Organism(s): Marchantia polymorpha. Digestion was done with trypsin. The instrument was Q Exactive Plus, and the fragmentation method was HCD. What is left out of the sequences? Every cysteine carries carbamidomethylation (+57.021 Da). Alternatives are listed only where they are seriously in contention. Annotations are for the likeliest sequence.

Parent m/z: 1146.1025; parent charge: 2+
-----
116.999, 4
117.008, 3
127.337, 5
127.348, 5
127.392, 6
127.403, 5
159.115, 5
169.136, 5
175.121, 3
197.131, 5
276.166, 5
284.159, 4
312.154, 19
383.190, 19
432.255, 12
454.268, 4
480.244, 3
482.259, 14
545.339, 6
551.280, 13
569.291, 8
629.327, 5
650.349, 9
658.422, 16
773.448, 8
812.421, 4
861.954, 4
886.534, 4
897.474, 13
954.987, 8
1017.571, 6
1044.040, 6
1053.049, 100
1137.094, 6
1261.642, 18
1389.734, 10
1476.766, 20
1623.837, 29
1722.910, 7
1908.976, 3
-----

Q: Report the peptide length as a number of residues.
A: The peptide is 21 residues long.

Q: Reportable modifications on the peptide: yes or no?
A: No modification to report.

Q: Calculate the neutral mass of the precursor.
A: Subtract 1.00728 from the m/z and multiply the result by 2: 2290.190 Da.

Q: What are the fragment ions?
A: y2 = 276.166; y4 = 432.255; y5 = 545.339; y6 = 658.422; y7 = 773.448; y8 = 886.534; y9 = 1017.571; y11 = 1261.642; y12 = 1389.734; y13 = 1476.766; y14 = 1623.837; y14 2+ = 812.421; y15 = 1722.910; y15 2+ = 861.954; y16 2+ = 897.474; y17 = 1908.976; y17 2+ = 954.987; y19 2+ = 1053.049; b3 = 284.159; b6 = 569.291; y19-H2O 2+ = 1044.040; b5-H2O = 480.244; b6-H2O = 551.280; b7-H2O = 650.349; precursor-H2O 2+ = 1137.094; int. PVD = 312.154; int. PVDA = 383.190; int. PVDAV = 482.259; int. PVDAVF = 629.327

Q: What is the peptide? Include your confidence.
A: SVPVDAVFSKDEMIDIIGVTR, secure, 99%

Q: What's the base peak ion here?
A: The peak at m/z 1053.049 comes from y19 2+, that is, the last 19 residues (PVDAVFSKDEMIDIIGVTR), charge 2+.

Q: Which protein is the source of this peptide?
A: Ribosomal protein L3 (AXG93_461s1200, A0A176VDP4), residues 205 to 225.